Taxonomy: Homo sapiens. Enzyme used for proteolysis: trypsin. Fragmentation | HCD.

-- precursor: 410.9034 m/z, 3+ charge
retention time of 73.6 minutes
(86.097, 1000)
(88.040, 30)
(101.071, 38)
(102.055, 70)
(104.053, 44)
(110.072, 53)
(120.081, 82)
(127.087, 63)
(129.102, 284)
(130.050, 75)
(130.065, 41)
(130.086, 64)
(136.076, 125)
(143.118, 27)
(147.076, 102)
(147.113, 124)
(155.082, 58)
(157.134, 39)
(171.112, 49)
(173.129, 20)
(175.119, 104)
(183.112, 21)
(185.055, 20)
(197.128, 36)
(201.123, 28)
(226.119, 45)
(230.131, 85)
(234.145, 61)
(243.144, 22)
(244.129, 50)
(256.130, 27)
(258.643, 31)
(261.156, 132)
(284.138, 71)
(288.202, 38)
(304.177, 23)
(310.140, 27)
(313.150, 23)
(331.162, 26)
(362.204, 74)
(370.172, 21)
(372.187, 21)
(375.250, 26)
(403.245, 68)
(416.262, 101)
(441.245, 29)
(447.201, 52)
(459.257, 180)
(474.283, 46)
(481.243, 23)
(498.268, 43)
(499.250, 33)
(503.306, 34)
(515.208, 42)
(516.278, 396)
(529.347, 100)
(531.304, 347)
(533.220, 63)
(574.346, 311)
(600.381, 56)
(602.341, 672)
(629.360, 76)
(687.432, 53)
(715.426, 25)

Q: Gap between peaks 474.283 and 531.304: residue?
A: Observed difference: 57.021. Matching residue: glycine (G). Residue mass: 57.021.

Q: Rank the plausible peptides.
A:
- RFVAGALGPTNK	secure, 99%

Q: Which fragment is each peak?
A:
- 147.113: y1
- 261.156: y2
- 362.204: y3
- 459.257: y4
- 230.131: y4^2
- 516.278: y5
- 258.643: y5^2
- 629.360: y6
- 304.177: b2
- 403.245: b3
- 474.283: b4
- 531.304: b5
- 602.341: b6
- 715.426: b7
- 129.102: y1-H2O
- 130.086: y1-NH3
- 243.144: y2-H2O
- 244.129: y2-NH3
- 441.245: y4-H2O
- 498.268: y5-H2O
- 499.250: y5-NH3
- 375.250: a3
- 503.306: a5
- 574.346: a6
- 687.432: a7
- 127.087: int(GP-CO)
- 143.118: int(VA-CO)
- 155.082: int(GP)
- 171.112: int(VA)
- 256.130: int(GPT)
- 313.150: int(PTN)
- 370.172: int(GPTN)
- 86.097: imm L/I
- 120.081: imm F

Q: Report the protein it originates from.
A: Methionine synthase (MTR, Q99707), residues 140 to 151.

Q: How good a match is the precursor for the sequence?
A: Since the calculated m/z is 410.9033, the error works out to +0.3 ppm.

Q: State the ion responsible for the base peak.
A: m/z 86.097 is assigned as imm L/I, that is, the immonium ion of leucine or isoleucine.

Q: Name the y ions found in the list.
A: y1, y2, y3, y4, y5 and y6.